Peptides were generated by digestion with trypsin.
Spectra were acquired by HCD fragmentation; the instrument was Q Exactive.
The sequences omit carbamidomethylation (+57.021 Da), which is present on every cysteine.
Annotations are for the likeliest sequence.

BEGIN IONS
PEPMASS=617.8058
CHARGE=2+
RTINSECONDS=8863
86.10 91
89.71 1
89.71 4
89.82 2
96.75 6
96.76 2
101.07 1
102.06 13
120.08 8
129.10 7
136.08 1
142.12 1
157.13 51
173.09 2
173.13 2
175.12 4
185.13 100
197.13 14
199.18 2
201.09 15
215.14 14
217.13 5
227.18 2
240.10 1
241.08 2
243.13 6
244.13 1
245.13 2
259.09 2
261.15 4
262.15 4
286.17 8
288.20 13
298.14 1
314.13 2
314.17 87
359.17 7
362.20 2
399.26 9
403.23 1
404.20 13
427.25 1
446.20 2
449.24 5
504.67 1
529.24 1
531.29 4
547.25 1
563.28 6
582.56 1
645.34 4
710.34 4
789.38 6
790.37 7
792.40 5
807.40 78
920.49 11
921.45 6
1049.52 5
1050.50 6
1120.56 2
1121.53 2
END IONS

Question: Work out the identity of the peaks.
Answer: y1 +R 175.12, y2 +L 288.20, y3 +D 403.23, y5 +GA 531.29, y6 +N 645.34, y7 +F 792.40, y8 +E 921.45, y9 +E 1050.50, y10 +A 1121.53, b2 +LA 185.13, b3 +E 314.17, a2 157.13, a3 286.17, internal AE-CO 173.09, internal AE 201.09, internal EE-H2O 241.08, internal EE 259.09, immonium L/I 86.10, immonium E 102.06, immonium F 120.08

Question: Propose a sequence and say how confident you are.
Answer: LAEEFNGADLR (confidence 99%)
Probable second peptide in the scan: IAEIPFNSTNK [z=2] - y2 261.15, y3 362.20, b4 427.25, y4 449.24, y5 563.28, y7 807.40, y8 920.49, y10 1120.56